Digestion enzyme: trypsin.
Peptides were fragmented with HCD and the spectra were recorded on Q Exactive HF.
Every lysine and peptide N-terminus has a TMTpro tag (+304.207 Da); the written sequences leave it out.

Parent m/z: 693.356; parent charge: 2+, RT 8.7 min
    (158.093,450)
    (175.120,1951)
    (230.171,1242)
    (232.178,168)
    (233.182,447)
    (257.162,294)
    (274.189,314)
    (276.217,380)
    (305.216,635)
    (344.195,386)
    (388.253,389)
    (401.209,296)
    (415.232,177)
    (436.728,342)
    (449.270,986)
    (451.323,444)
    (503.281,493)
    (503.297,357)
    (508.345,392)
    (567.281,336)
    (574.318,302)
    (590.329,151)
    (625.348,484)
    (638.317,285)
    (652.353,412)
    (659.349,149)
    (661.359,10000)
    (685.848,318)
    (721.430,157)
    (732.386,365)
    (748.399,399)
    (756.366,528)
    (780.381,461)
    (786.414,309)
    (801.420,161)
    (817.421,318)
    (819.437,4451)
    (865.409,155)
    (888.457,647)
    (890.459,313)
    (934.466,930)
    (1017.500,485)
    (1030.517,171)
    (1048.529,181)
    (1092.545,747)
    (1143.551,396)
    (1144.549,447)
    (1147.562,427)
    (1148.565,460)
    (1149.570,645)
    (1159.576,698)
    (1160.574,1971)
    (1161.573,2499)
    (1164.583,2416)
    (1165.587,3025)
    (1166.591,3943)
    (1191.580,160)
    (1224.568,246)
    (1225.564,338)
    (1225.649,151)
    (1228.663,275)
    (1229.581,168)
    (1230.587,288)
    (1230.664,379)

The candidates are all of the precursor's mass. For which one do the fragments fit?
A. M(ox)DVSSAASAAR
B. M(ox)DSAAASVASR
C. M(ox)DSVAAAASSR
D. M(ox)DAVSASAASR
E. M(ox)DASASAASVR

Option E: M(ox)DASASAASVR.

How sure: 90%
Fragment assignments: 158.093 = y1-NH3, 175.120 = y1, 257.162 = y2-NH3, 274.189 = y2, 305.216 = cleaved tag, 344.195 = y3-NH3, 415.232 = y4-NH3, 503.281 = b2-CH4SO, 503.297 = y5, 567.281 = b2, 574.318 = b3-CH4SO, 590.329 = y6, 638.317 = b3, 661.359 = parent-CH4SO 2+, 732.386 = b5-CH4SO, 748.399 = y8, 801.420 = y9-H2O, 819.437 = y9, 865.409 = b6-H2O, 890.459 = b7-CH4SO, 934.466 = y10, 1048.529 = b9-CH4SO